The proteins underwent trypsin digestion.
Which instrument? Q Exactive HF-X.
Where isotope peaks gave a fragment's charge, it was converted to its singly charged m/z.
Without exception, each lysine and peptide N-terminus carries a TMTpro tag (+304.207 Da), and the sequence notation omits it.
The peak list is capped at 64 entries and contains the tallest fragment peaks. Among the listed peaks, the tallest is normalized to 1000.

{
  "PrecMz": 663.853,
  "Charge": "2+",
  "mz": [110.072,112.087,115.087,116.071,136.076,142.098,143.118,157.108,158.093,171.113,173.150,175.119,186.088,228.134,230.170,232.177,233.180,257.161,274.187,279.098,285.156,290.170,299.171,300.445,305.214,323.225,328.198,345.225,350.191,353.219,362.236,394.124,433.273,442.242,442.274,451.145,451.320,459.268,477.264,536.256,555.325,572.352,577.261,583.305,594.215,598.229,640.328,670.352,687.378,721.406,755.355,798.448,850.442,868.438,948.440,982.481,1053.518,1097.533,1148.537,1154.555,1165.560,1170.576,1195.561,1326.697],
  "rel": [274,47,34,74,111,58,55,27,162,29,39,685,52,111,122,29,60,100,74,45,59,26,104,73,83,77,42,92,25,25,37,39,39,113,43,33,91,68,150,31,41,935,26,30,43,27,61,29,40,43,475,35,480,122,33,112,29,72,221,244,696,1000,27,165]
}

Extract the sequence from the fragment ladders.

The precursor sits at m/z 663.853 with charge 2+, so the neutral mass is 1325.691 Da.

y series read C-terminus first; origin at water plus a proton (19.018):
y1 175.119: +156.101 = R
y2 274.187: +99.068 = V
y3 345.225: +71.038 = A
y4 459.268: +114.043 = N
y5 572.352: +113.084 = L/I
y6 687.378: +115.026 = D
y7 850.442: +163.064 = Y
Difference between MH+ and the last y ion: 476.26 = tentatively D + G, after taking off the terminal +304.21, order unknown

Beginning at a proton (1.007), read the b ions from the N-terminus:
b1 362.236: +361.229 = G with the terminal +304.21
b2 477.264: +115.028 = D
b3 640.328: +163.064 = Y
b4 755.355: +115.027 = D
b5 868.438: +113.083 = L/I
b6 982.481: +114.043 = N
b7 1053.518: +71.037 = A
Whole peptide (MH+, less water) minus the last b ion: 255.17 = tentatively R + V, order unknown

The matching sequence is GDYDLNAVR, which has a calculated mass of 1325.690 Da. Telling L from I takes more than these masses.

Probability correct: 0.99
Peak labels:
y5 572.352
y1 175.119
y7 850.442
b4 755.355
p 1326.697
y1-NH3 158.093
b2 477.264
b5 868.438
y4-NH3 442.242
b6 982.481
imm. Y 136.076
internal LN 228.134
internal LNA 299.171
y2-NH3 257.161
y3 345.225
intact tag 305.214
y2 274.187
y4 459.268
b3 640.328
internal NAV 285.156
internal AV-CO 143.118
internal NA 186.088
imm. R-NH3 112.087
internal DY 279.098
y3-NH3 328.198
y5-NH3 555.325
y6 687.378
internal DYD 394.124
b1 362.236
y8-NH3 948.440
b7 1053.518
internal AV 171.113
y6-NH3 670.352
y1-H2O 157.108